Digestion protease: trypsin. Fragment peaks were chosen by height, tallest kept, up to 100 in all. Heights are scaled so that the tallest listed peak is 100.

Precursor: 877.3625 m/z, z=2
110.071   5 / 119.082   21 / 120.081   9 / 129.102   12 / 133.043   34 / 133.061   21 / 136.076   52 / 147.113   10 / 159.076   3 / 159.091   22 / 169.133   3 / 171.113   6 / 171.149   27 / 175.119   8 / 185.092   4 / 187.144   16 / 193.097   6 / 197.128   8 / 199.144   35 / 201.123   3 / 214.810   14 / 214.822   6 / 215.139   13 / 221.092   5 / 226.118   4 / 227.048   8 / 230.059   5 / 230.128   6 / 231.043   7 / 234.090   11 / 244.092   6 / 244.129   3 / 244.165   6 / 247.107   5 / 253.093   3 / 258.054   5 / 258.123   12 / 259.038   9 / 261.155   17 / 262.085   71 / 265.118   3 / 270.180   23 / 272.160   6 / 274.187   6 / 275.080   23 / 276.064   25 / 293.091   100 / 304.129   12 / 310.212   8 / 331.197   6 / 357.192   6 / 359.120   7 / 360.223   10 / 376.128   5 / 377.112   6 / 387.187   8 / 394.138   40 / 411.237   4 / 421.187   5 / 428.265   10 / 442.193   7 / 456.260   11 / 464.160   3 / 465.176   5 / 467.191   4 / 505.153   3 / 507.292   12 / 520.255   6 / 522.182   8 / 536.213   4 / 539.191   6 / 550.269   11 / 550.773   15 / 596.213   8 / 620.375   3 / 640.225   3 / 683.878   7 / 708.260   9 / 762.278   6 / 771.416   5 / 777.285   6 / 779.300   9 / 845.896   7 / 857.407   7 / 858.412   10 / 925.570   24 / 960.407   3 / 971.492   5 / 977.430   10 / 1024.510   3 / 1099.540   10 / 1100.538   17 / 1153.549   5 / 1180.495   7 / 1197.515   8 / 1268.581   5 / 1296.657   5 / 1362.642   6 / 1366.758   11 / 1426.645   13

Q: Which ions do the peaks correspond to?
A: 133.061 = y1+, 293.091 = y2+, 394.138 = y3+, 777.285 = y6+, 199.144 = b2+, 270.180 = b3+, 456.260 = b4+, 977.430 = b8+, 1197.515 = b10+, 275.080 = y2-H2O+, 276.064 = y2-NH3+, 376.128 = y3-H2O+, 377.112 = y3-NH3+, 539.191 = y4-H2O+, 596.213 = y5-H2O+, 960.407 = b8-NH3+, 1180.495 = b10-NH3+, 171.149 = a2+, 428.265 = a4+, 357.192 = int. VAW, 359.120 = int. DNE, 421.187 = int. AWY, 465.176 = int. WYD, 520.255 = int. VAWY, 522.182 = int. YDNE, 536.213 = int. AWYD, 133.043 = imm. C(cam), 136.076 = imm. Y, 159.091 = imm. W

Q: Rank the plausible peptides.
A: {"VVAWYDNEYGYTC(+57.02)N": "very high, 99%"}

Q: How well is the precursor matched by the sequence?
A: The deviation from the calculated m/z of 877.3618 is +0.8 ppm.

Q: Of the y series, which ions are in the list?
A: y1, y2, y3 and y6.